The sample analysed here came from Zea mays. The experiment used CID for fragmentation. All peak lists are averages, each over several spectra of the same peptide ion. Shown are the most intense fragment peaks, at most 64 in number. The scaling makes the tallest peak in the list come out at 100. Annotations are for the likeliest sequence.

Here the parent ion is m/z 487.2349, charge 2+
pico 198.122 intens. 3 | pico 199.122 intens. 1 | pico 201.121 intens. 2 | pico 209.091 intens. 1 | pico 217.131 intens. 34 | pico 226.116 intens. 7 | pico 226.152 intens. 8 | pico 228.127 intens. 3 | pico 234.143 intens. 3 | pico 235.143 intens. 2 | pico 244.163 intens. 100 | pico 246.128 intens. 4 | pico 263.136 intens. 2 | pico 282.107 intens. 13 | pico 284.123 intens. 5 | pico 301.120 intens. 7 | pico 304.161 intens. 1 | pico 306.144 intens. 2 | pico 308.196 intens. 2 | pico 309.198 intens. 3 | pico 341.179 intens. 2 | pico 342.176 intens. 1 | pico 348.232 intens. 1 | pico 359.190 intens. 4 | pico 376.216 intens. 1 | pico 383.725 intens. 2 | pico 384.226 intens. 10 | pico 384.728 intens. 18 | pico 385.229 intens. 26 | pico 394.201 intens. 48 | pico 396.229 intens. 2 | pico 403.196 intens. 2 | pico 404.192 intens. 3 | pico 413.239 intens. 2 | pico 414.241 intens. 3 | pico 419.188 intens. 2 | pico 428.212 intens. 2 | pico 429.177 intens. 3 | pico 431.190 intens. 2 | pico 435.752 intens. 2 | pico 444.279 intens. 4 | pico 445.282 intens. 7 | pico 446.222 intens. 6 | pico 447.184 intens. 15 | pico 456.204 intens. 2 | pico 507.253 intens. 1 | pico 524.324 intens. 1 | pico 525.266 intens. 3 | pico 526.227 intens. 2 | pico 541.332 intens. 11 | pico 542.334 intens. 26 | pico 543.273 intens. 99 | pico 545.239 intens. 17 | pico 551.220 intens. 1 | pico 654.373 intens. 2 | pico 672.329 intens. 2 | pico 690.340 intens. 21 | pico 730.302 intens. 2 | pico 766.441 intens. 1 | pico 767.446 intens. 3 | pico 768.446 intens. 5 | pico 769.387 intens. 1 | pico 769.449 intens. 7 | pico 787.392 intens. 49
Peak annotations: y2-H2O = 226.15, y2 = 244.16, y5-H2O++ = 263.14, b3 = 284.12, y3-H2O = 341.18, int(PFP) = 342.18, y3 = 359.19, y7++ = 394.20, a4 = 403.20, y4-H2O = 428.21, b4 = 431.19, y4 = 446.22, int(FPSD) = 447.18, y5-H2O = 525.27, y5 = 543.27, y6-H2O = 672.33, y6 = 690.34, b7 = 730.30, y7-H2O = 769.39, y7 = 787.39
Leading candidate: GEPFPSDPK - 0.99
Modified residues: none
Formula: C44H64N10O15
Calculated monoisotopic mass: 972.4553 Da
Intensity explained: 60%
Order not shown by the fragments: G1-E2, P8-K9